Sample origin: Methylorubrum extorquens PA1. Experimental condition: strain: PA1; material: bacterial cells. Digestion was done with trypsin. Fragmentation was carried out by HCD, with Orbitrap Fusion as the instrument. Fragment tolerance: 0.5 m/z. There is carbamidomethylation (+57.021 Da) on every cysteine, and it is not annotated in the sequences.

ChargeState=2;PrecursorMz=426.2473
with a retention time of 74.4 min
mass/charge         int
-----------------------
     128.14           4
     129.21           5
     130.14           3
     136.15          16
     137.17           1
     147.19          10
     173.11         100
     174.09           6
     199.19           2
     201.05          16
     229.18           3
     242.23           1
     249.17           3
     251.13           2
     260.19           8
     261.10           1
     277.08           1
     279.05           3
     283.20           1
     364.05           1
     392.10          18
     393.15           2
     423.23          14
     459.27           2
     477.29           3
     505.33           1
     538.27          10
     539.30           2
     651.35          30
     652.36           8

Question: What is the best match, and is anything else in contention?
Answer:
1. SLLDYLK 99%

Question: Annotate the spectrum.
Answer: 129.21 -> y1-H2O, 136.15 -> imm Y, 147.19 -> y1, 173.11 -> a2, 201.05 -> b2, 260.19 -> y2, 423.23 -> y3, 538.27 -> y4, 539.30 -> y4 13C, 651.35 -> y5, 652.36 -> y5 13C

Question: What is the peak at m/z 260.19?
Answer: At m/z 260.19: y2, corresponding to the last 2 residues (LK), charge 1+.

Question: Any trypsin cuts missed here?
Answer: No, none.

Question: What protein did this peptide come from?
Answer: Small ribosomal subunit protein uS15 (rpsO, A9W8P9), residues 65 to 71.

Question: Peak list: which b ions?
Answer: b2.